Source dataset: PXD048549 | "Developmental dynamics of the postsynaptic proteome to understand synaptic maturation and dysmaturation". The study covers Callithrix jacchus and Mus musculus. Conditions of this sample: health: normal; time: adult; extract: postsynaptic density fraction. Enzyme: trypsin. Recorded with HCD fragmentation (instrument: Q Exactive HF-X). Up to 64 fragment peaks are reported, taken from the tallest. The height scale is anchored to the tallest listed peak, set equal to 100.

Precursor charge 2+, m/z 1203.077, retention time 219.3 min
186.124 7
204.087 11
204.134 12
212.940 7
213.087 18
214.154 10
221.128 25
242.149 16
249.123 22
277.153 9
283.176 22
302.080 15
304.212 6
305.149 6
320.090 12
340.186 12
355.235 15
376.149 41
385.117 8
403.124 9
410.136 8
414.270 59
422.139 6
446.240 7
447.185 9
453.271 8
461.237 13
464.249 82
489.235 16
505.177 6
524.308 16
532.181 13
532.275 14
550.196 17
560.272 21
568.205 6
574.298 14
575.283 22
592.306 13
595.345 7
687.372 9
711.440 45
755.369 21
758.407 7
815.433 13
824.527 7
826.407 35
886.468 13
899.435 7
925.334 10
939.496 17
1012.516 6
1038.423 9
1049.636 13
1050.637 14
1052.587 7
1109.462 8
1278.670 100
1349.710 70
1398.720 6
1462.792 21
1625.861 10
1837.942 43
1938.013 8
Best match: TFC(+58.01)GTPDYIAPEIIAYQPYGK, 99%
PTMs: carboxymethylation on C3; Explained intensity: 66%; Cleavages seen: 14 of 20; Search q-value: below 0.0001; Order taken from the database: T1-F2, G4-T5, P6-D7, P11-E12, P18-Y19, G20-K21
Identified fragments:
204.13: y2 +GK
464.25: y4 +PY
592.31: y5 +Q
755.37: y6 +Y
826.41: y7 +A
939.50: y8 +I
1052.59: y9 +I
1278.67: y11 +PE
1349.71: y12 +A
1462.79: y13 +I
1625.86: y14 +Y
1837.94: y16 +PD
249.12: b2 +TF
410.14: b3 +C(+58.01)
568.21: b5 +GT
186.12: y2-H2O
446.24: y4-H2O
575.28: y5-NH3
550.20: b5-H2O
925.33: b8-H2O
1038.42: b9-H2O
1109.46: b10-H2O
221.13: a2
213.09: int PD
277.15: int YI
302.08: int C(+58.01)GT-H2O
320.09: int C(+58.01)GT
340.19: int PEI
376.15: int PDY
453.27: int PEII
489.24: int PDYI
524.31: int PEIIA
560.27: int PDYIA
687.37: int PEIIAY